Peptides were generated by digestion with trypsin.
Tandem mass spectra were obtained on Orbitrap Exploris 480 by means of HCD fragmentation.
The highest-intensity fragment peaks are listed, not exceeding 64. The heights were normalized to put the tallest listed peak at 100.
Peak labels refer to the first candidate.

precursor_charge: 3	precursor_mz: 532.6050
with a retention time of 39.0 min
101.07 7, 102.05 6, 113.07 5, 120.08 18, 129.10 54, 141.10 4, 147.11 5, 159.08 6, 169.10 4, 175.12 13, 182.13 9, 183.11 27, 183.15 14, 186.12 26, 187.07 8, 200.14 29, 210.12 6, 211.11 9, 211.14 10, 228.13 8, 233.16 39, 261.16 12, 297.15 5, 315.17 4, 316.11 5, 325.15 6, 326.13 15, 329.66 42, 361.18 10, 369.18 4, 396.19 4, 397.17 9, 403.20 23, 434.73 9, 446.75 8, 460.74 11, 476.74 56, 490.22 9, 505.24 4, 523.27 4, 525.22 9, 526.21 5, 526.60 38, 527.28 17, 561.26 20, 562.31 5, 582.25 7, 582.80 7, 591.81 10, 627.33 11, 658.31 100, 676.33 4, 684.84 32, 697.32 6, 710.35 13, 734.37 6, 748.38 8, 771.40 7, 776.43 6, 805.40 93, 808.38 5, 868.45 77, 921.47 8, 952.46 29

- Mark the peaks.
  175.12  y1 +R
361.18  y3 +GE
490.22  y4 +E
561.26  y5 +A
658.31  y6 +P
329.66  y6²⁺
771.40  y7 +L
868.45  y8 +P
434.73  y8²⁺
591.81  y11²⁺ +EGK
627.33  y12²⁺ +A
684.84  y13²⁺ +D
734.37  y14²⁺ +V
228.13  b2 +QV
582.80  y11-H2O²⁺
676.33  y13-NH3²⁺
210.12  b2-H2O
211.11  b2-NH3
325.15  b3-H2O
326.13  b3-NH3
396.19  b4-H2O
397.17  b4-NH3
582.25  b6-H2O
710.35  b7-H2O
808.38  b8-NH3
921.47  b9-NH3
460.74  b9-H2O²⁺
101.07  a1
200.14  a2
315.17  a3
526.60  prec-H2O³⁺
141.10  internal-PA-CO
159.08  internal-DA-CO
169.10  internal-PA
183.15  internal-PL-CO
186.12  internal-GK
187.07  internal-DA
211.14  internal-PL
316.11  internal-DAE
102.05  imm E

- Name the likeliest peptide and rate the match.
  QVDAEGKPLPAEGER (prob. 99%)

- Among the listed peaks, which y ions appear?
  y1, y3, y4, y5, y6, y7, y8, y11, y12, y13 and y14.

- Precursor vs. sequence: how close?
  The theoretical value, m/z 532.6056, yields a relative error of -1.2 ppm.

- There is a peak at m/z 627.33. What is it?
  mz=627.33; ion=y12²⁺; description=the last 12 residues (AEGKPLPAEGER), charge 2+